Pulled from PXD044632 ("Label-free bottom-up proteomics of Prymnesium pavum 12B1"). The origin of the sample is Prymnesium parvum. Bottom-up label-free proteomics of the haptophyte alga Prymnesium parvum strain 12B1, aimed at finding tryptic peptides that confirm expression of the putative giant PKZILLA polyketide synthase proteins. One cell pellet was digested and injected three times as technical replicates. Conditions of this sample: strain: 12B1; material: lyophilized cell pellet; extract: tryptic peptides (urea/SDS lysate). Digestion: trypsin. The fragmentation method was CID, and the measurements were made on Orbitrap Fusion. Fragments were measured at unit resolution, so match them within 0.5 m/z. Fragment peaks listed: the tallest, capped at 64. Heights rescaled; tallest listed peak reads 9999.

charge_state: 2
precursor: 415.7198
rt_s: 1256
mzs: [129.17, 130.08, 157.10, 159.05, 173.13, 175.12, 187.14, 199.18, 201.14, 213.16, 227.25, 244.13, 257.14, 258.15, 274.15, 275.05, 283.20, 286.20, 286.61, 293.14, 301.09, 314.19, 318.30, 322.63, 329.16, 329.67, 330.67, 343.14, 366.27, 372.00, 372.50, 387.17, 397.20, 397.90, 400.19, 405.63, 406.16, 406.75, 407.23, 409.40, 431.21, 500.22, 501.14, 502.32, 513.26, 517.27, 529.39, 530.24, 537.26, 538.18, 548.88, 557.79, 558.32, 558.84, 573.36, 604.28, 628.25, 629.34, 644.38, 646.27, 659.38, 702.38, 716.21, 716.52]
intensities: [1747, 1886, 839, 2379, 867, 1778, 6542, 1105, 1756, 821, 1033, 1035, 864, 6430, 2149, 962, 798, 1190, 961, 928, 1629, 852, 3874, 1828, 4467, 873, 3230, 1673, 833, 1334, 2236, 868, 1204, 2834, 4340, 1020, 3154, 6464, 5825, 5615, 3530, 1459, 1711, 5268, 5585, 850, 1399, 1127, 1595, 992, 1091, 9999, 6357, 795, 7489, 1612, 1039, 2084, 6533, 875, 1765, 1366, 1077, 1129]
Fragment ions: 318.30 is y3 +GNK | 431.21 is y4 +L | 502.32 is y5 +A | 573.36 is y6 +A | 644.38 is y7 +A | 187.14 is b2 +DA | 258.15 is b3 +A | 329.16 is b4 +A | 400.19 is b5 +A | 513.26 is b6 +L | 130.08 is y1-17 | 244.13 is y2-17 | 159.05 is a2 | 406.75 is p-18^2
Candidate: DAAAALGNK
Probability correct: 99%
Other candidates: n/a
Mods: none; Formula: C34H59N11O13; Precursor mass error: -5.2 ppm; Backbone bonds with an ion: 5 of 8; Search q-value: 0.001